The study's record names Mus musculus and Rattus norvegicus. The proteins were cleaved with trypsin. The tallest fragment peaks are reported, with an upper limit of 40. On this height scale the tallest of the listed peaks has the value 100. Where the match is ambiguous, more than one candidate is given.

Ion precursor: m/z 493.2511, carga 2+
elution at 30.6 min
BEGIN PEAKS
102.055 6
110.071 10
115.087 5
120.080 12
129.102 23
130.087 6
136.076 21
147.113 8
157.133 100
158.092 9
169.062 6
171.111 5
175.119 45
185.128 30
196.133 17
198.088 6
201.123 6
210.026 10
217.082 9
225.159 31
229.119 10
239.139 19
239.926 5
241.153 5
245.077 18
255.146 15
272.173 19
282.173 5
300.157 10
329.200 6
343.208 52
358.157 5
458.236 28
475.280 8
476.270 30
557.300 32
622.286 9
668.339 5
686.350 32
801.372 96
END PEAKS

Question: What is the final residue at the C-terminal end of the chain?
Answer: R (arginine).

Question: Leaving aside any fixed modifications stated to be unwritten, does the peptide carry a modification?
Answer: No, there is none to report.

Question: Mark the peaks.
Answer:
m/z 175.119: y1 +R
m/z 272.173: y2 +P
m/z 343.208: y3 +A
m/z 458.236: y4 +D
m/z 557.300: y5 +V
m/z 686.350: y6 +E
m/z 801.372: y7 +D
m/z 185.128: b2 +AL
m/z 300.157: b3 +D
m/z 158.092: y1-17
m/z 255.146: y2-17
m/z 668.339: y6-18
m/z 157.133: a2
m/z 201.123: int(LD-28)
m/z 217.082: int(DE-28)
m/z 229.119: int(LD)
m/z 245.077: int(DE)
m/z 102.055: immonium E

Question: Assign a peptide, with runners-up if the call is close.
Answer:
1. ALDEVDAPR | near certain, 99%